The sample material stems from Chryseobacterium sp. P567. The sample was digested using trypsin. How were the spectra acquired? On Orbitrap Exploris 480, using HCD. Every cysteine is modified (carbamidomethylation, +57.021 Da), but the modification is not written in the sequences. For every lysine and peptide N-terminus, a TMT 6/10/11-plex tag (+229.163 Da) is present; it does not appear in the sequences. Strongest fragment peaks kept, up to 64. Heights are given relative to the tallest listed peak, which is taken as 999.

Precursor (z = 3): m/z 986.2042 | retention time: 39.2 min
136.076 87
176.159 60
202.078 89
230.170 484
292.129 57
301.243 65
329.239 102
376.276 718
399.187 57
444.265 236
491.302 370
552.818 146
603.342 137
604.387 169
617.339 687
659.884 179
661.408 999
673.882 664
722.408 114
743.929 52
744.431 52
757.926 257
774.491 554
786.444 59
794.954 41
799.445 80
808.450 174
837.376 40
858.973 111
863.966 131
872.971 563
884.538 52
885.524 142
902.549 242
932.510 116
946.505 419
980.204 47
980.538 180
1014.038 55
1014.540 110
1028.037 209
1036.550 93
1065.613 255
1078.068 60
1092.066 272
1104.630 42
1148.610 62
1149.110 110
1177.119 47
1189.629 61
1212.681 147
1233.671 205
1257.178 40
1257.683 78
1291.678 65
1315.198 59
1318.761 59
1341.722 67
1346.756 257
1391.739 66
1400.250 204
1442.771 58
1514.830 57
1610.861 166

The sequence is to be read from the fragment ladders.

Precursor m/z = 986.2042, charge = 3+, neutral mass = 2955.591 Da.

The y series is read from the C-terminus and starts from water plus a proton (19.018):
y1 376.276: +357.258 = K(+229.16)
y2 491.302: +115.026 = D
y3 604.387: +113.085 = L/I
y4 661.408: +57.021 = G
y5 774.491: +113.083 = L/I
y6 902.549: +128.058 = Q
y7 1065.613: +163.064 = Y
y8 1212.681: +147.068 = F
y9 1341.722: +129.041 = E
y10 1442.771: +101.049 = T
y12 1610.861: +168.090 = a gap that could be A + P
Delta mass, final y ion to intact peptide (MH+): 1345.74 = a gap, not read here

In the b series, reading runs from the N-terminus and begins at a proton (1.007):
b1 329.239: +328.232 = V with the terminal +229.16
b2 444.265: +115.026 = D
b(n) 1104.630: +660.365 = a gap, not read here
b(n) 1233.671: +129.041 = E
b(n) 1346.756: +113.085 = L/I

The steps fix VD[660.365]EL[168.090]TEFYQLGLDK, where a mass stands for residues that they leave open. Read L as L or I.

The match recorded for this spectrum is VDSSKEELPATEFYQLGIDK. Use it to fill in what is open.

Gap 660.365 -> SSK[TMT6plex]E (660.365)
Gap 168.090 -> PA (168.090)
Its calculated mass is 2955.605 Da, and the precursor gives 2955.591.

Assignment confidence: 99%
Fragment ions:
imm(Y)	136.076
cleaved tag	230.170
internal-YQ	292.129
a1	301.243
b1	329.239
y1	376.276
internal-PATE	399.187
b2	444.265
y2	491.302
b6++	552.818
y3	604.387
b7++	617.339
y4	661.408
b8++	673.882
b9++	722.408
b10++	757.926
y5	774.491
b11-H2O++	799.445
b11++	808.450
b12-H2O++	863.966
b12++	872.971
y6-H2O	884.538
y6-NH3	885.524
y6	902.549
b13++	946.505
precursor-H2O+++	980.204
precursor-NH3+++	980.538
b14++	1028.037
y7	1065.613
b15++	1092.066
b6	1104.630
b16++	1148.610
b16++ 13C	1149.110
b17++	1177.119
y8	1212.681
b7	1233.671
y18++	1257.178
y18++ 13C	1257.683
a8	1318.761
y9	1341.722
b8	1346.756
y10	1442.771
y12	1610.861